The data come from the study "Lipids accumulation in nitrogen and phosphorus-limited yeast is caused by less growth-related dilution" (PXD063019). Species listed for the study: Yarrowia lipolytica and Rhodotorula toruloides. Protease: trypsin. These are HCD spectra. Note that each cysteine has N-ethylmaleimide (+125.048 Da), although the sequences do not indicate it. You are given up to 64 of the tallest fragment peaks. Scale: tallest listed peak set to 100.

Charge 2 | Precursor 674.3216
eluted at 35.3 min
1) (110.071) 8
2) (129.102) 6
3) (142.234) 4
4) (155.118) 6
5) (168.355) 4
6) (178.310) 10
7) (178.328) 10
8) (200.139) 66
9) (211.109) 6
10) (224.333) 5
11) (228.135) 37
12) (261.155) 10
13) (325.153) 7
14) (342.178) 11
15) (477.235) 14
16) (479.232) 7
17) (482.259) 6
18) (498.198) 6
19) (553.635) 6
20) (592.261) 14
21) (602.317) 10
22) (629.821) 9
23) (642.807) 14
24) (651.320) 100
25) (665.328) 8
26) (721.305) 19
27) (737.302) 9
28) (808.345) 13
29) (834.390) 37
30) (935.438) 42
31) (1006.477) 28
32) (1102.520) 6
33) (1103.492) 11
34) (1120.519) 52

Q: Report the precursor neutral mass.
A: The calculation (m/z − 1.00728) × 2 returns 1346.629 Da.

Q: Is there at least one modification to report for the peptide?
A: No, none to report.

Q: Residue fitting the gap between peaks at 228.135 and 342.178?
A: The spacing comes out at 114.043. That corresponds to asparagine (N), residue mass 114.043.

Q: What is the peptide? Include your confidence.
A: NLNATLEDTDGGK
Probability: 0.99

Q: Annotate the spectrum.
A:
129.102: y1-H2O+
200.139: a2+
211.109: b2-NH3+
228.135: b2+
261.155: y3+
325.153: b3-NH3+
342.178: b3+
477.235: y5+
592.261: y6+
665.328: precursor-H2O++
721.305: y7+
834.390: y8+
935.438: y9+
1006.477: y10+
1103.492: y11-NH3+
1120.519: y11+

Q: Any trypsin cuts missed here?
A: No site was missed.